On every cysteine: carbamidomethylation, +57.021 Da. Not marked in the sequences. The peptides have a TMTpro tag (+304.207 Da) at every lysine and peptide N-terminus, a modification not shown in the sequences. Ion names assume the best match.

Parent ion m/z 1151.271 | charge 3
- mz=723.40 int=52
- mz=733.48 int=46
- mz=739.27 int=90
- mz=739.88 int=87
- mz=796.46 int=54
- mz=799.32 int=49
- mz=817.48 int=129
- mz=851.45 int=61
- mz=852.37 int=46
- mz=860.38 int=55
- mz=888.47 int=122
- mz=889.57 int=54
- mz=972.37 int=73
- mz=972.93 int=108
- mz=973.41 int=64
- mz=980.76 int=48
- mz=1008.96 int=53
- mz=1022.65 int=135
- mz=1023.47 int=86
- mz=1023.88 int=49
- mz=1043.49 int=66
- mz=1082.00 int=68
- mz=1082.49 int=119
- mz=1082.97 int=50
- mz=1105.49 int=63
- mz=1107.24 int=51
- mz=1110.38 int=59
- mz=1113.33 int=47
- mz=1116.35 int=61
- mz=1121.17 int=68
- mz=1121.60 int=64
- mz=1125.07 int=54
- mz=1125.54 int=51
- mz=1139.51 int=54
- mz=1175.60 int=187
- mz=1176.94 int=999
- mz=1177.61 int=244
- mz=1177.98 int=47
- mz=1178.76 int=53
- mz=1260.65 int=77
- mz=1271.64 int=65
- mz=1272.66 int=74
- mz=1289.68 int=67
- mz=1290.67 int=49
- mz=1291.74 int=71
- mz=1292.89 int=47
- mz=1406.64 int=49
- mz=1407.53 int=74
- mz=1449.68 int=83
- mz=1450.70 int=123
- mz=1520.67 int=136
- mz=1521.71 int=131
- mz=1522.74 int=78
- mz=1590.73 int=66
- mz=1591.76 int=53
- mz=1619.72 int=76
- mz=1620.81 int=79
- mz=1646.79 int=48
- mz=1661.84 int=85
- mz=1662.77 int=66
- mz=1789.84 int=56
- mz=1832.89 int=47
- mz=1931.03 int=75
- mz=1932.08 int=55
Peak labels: y10 = 1175.60 | y13 = 1520.67 | y13 13C = 1521.71 | b5 = 817.48 | b6 = 888.47 | y28-H2O+++ = 972.93 | b12++ = 739.27 | b14 = 1661.84 | y12 = 1449.68 | y14 13C = 1620.81 | y14 = 1619.72 | b17 = 1931.03 | y11-NH3 = 1272.66 | y11 = 1289.68 | b14 13C = 1662.77 | b13 = 1590.73 | y11-H2O = 1271.64 | b8 = 1105.49 | y7 = 851.45 | y16 = 1789.84 | b17 13C = 1932.08 | b6 13C = 889.57 | b13 13C = 1591.76 | y6 = 723.40 | y11 13C = 1290.67 | b11 = 1406.64
Possible peptides:
* LVNSVAGCADDALAGLVACNPNLQLLQGHR selected as M+1 | likely, 75%
Neutral mass: 3450.791 Da (M+1 peak)

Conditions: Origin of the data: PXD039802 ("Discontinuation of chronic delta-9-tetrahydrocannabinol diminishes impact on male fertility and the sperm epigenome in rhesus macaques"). The biological material was derived from Macaca mulatta. Sample conditions: run type: fraction series; material: seminal fluid; mixed conditions: pre-THC, moderate THC, heavy THC and post-discontinuation samples plus pooled reference. For digestion, trypsin was used. Instrument = Orbitrap Fusion. Fragment m/z values are accurate only to about 0.5.